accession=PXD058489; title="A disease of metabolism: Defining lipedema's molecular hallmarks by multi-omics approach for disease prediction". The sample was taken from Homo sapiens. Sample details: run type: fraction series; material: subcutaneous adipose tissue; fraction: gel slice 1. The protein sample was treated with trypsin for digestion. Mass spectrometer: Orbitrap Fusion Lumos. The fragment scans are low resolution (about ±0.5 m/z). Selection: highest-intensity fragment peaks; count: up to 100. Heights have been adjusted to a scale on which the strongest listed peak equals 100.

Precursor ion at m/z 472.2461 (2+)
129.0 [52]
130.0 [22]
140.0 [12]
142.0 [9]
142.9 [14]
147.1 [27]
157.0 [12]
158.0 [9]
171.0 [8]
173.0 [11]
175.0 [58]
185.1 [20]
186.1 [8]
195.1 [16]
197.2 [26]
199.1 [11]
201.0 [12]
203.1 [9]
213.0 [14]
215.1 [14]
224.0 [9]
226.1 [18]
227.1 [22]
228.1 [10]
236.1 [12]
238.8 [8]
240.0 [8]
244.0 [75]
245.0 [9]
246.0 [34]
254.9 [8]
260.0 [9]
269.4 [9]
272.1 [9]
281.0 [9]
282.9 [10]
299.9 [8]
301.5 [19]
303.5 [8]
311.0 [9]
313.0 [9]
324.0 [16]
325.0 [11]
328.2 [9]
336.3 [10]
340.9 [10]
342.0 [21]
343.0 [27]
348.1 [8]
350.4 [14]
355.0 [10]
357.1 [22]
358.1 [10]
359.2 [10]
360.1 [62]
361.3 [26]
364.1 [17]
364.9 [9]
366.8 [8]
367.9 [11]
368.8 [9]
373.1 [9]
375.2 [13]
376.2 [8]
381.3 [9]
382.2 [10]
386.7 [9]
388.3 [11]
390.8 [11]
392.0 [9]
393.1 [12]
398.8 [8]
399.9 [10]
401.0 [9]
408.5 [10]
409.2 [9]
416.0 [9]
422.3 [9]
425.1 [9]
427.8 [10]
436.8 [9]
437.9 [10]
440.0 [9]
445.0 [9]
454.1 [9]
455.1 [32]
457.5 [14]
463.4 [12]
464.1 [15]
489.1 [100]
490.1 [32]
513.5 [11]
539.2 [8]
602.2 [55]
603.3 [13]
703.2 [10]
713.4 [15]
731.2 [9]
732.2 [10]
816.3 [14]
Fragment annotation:
| m/z | ion |
|---|---|
| 175.0 | y1 +R |
| 360.1 | y3 +GK |
| 489.1 | y4 +E |
| 602.2 | y5 +I |
| 731.2 | y6 +E |
| 213.0 | b2 +[Gln->pyro-Glu]-QT |
| 342.0 | b3 +E |
| 455.1 | b4 +I |
| 157.0 | y1-H2O |
| 324.0 | b3-H2O |
| 185.1 | a2 |
| 490.1 | y4 isotope |
| 603.3 | y5 isotope |
Top candidate: [Gln->pyro-Glu]-QTEIEGKR (confidence 99%)
Modifications: cyclisation to pyroglutamate on the N-terminus
Calculated monoisotopic mass: 942.4771 Da
Precursor error: +0.6 ppm
Order not fixed by the main ion series: Q1-T2, G6-K7